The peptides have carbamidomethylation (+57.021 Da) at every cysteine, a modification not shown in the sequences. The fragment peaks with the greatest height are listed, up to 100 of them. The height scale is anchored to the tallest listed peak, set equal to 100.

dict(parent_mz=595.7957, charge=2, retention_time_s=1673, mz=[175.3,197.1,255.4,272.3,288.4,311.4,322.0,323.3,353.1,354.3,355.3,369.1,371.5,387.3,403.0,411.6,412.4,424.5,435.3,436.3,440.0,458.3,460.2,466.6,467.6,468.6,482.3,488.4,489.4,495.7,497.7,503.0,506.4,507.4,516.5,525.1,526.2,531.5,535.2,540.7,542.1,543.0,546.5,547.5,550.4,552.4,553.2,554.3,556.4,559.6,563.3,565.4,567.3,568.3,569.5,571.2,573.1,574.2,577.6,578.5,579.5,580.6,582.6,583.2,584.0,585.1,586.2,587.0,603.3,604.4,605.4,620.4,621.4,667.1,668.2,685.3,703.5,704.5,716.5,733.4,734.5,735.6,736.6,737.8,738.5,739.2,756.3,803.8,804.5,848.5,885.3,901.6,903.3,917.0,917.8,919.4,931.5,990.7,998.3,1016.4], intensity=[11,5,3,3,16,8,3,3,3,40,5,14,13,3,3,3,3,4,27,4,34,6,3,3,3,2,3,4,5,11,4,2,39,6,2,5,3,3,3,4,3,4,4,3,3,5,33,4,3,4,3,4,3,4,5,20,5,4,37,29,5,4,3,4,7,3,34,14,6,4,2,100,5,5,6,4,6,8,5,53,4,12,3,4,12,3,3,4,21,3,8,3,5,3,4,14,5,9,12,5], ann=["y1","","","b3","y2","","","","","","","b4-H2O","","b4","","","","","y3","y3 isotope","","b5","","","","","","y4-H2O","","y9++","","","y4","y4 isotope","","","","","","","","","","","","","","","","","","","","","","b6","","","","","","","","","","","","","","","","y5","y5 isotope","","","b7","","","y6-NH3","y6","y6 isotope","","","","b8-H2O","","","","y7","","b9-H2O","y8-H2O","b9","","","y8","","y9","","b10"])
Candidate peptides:
  Q[+0.9840]AADALNAM[+15.9949]IR, 0.99
PTMs: deamidation on Q1 and oxidation on M9 | Intensity explained: 45% | Cleavages seen: 9 of 10 | Neutral mass: 1189.577 Da | Residues the ladder does not order: Q1-A2

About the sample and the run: Organism(s): Verticillium longisporum. The sample: strain: Vl43; material: culture supernatant (exoproteome); medium: simulated xylem medium; time: 4 days in test medium after 4 days pre-culture. Digestion of the proteins employed trypsin. The spectra come from LTQ Orbitrap Velos, and fragmentation was by CID. Fragment masses are of low resolution, good to about 0.5 m/z.